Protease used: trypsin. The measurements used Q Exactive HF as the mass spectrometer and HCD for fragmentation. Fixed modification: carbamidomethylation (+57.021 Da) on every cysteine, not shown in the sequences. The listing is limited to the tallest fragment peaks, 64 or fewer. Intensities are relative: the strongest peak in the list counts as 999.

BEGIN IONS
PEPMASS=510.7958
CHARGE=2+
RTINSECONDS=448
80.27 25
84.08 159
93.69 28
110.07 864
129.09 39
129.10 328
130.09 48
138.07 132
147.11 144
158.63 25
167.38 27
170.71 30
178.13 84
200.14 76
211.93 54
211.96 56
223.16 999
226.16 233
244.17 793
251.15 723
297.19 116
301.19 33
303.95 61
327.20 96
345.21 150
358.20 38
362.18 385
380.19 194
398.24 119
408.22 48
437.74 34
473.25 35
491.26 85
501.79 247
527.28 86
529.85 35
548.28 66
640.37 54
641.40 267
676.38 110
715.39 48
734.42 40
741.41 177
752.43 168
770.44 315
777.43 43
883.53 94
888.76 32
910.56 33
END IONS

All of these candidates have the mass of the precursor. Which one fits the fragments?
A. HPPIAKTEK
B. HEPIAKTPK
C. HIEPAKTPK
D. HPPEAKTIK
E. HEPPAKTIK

The peptide is HIEPAKTPK (C). Matched b and y ion counts: 4 for A, 8 for B, 12 for C, 4 for D and 3 for E.

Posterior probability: 99%
What each peak is: 84.08 is K-NH3 immonium; 110.07 is H immonium; 129.10 is y1-H2O+; 130.09 is y1-NH3+; 147.11 is y1+; 200.14 is int AK; 223.16 is a2+; 226.16 is y2-H2O+; 244.17 is y2+; 251.15 is b2+; 297.19 is int PAK; 301.19 is int AKT; 327.20 is y3-H2O+; 345.21 is y3+; 362.18 is b3-H2O+; 380.19 is b3+; 398.24 is int PAKT; 437.74 is b8++; 501.79 is precursor-H2O++; 548.28 is b5+; 641.40 is y6+; 676.38 is b6+; 752.43 is y7-H2O+; 770.44 is y7+; 777.43 is b7+; 883.53 is y8+